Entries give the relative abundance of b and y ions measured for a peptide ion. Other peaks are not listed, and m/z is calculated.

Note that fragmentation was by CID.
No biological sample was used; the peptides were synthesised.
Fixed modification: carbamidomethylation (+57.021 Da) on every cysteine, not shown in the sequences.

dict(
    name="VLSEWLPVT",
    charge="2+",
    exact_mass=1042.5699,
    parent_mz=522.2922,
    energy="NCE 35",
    peak_list={213.160: (5, "b2"), 219.134: (1, "y2"), 300.192: (4, "b3"), 316.187: (93, "y3"), 429.234: (59, "b4"), 429.271: (59, "y4"), 615.314: (53, "b5"), 615.350: (53, "y5"), 728.398: (100, "b6"), 744.393: (7, "y6"), 825.451: (4, "b7"), 831.425: (4, "y7"), 924.519: (67, "b8"), 944.509: (1, "y8")}
)

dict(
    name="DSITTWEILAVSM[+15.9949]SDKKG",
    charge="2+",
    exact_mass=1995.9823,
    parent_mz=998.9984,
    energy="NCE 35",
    peak_list={316.150: (3, "b3"), 332.229: (17, "y3"), 417.198: (9, "b4"), 447.256: (2, "y4"), 518.246: (5, "b5"), 526.276: (2, "y10^2"), 534.288: (12, "y5"), 582.818: (5, "y11^2"), 647.340: (3, "y12^2"), 681.324: (15, "y6"), 704.325: (26, "b6"), 740.379: (10, "y13^2"), 768.356: (95, "y7"), 790.903: (34, "y14^2"), 833.368: (20, "b7"), 841.427: (30, "y15^2"), 867.424: (72, "y8"), 897.435: (10, "b16^2"), 938.461: (100, "y9"), 941.485: (55, "y17^2"), 946.452: (38, "b8"), 961.482: (50, "b17^2"), 1051.545: (56, "y10"), 1059.536: (25, "b9"), 1130.573: (19, "b10"), 1164.629: (32, "y11"), 1229.641: (35, "b11"), 1293.672: (32, "y12"), 1316.673: (4, "b12"), 1463.709: (2, "b13"), 1479.751: (23, "y13"), 1550.741: (2, "b14"), 1580.799: (6, "y14"), 1665.768: (2, "b15"), 1681.847: (2, "y15"), 1794.931: (2, "y16")}
)

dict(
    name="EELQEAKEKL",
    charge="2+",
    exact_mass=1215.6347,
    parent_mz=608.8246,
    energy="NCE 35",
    peak_list={259.092: (11, "b2"), 260.197: (13, "y2"), 359.211: (2, "y6^2"), 372.177: (3, "b3"), 389.239: (7, "y3"), 414.709: (8, "b7^2"), 423.240: (5, "y7^2"), 479.230: (10, "b8^2"), 479.782: (41, "y8^2"), 500.235: (8, "b4"), 517.334: (17, "y4"), 543.277: (68, "b9^2"), 544.303: (100, "y9^2"), 588.372: (21, "y5"), 629.278: (5, "b5"), 700.315: (8, "b6"), 717.414: (22, "y6"), 828.410: (10, "b7"), 845.473: (14, "y7"), 957.452: (22, "b8"), 958.557: (14, "y8"), 1085.547: (5, "b9"), 1087.599: (1, "y9")}
)